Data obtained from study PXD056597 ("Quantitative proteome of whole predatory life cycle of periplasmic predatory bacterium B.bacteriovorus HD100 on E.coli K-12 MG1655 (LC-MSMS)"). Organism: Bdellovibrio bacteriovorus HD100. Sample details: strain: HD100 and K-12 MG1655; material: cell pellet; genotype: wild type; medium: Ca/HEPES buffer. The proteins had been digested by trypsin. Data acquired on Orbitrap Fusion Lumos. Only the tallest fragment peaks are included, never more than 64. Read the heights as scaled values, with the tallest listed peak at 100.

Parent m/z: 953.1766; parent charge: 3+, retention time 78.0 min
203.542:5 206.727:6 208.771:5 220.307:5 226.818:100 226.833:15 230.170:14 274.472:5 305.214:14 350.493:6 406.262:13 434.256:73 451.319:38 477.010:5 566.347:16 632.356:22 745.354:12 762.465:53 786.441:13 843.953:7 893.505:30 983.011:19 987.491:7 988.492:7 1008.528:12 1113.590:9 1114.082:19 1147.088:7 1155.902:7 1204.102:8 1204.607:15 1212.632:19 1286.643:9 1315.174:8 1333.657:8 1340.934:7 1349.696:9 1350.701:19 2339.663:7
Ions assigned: 305.21 (tag ion), 406.26 (a(1)+), 434.26 (b(1)+), 451.32 (y(1)+), 566.35 (y(2)+), 632.36 (b(3)+), 762.47 (y(4)+), 786.44 (y(8)++), 843.95 (y(9)++), 893.51 (y(5)+), 983.01 (b(12)++), 987.49 (b(6)+), 988.49 (b(6)+ 13C), 1008.53 (y(6)+), 1113.59 (y(14)++), 1204.10 (b(16)++), 1204.61 (b(16)++ 13C), 1212.63 (y(16)++), 1286.64 (b(9)+)
Best hit: [+304.2071]-EPTPEEIADK[+304.2071]MDMPVDK[+304.2071]
Confidence in the match: 99%
Modifications: a TMTpro tag on the N-terminus, a TMTpro tag on K10 and a TMTpro tag on K17
Share of listed intensity explained: 59%
Bond coverage: 10 of 16
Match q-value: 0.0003
Protein: RNA polymerase sigma factor SigA (rpoD, Q6MR57)
Location: 473-489
Protein's organism: Bdellovibrio bacteriovorus
Measured neutral mass: 2856.508 Da
Order not fixed by the main ion series: P2-T3, P4-E6, I7-A8, K10-M11, P14-V15